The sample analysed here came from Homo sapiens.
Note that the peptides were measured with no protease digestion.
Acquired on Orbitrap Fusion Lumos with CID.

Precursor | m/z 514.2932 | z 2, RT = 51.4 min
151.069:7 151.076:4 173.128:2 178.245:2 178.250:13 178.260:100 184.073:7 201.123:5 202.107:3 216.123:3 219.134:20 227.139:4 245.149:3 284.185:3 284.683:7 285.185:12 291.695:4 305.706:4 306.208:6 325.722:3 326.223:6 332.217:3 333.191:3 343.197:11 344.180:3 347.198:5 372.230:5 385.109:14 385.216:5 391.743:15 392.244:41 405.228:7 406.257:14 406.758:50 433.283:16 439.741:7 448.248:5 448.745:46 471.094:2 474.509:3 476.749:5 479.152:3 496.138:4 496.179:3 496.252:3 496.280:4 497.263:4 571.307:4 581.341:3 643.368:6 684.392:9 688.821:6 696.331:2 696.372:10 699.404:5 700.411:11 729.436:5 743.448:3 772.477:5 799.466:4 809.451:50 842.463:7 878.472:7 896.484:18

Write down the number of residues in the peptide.
Its length is 9 residues.

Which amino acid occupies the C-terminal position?
Leucine or isoleucine, written L/I.

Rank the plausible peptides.
VERPVDISL
Chance of being right: 0.99
Other possibilities: none close

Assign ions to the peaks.
a2+ (201.123), y2+ (219.134), y3+ (332.217), b3+ (385.216), b7++ (405.228), b8-H2O++ (439.741), b8++ (448.745), b5+ (581.341), y6+ (643.368), b6+ (696.372), y7+ (799.466), b7+ (809.451), b8-H2O+ (878.472), b8+ (896.484)

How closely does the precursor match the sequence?
The calculated m/z is 514.2928, so the error is +0.9 ppm.

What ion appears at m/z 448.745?
m/z 448.745 is labelled b8++, which refers to the first 8 residues (VERPVDIS), charge 2+.

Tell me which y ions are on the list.
y2, y3, y6 and y7.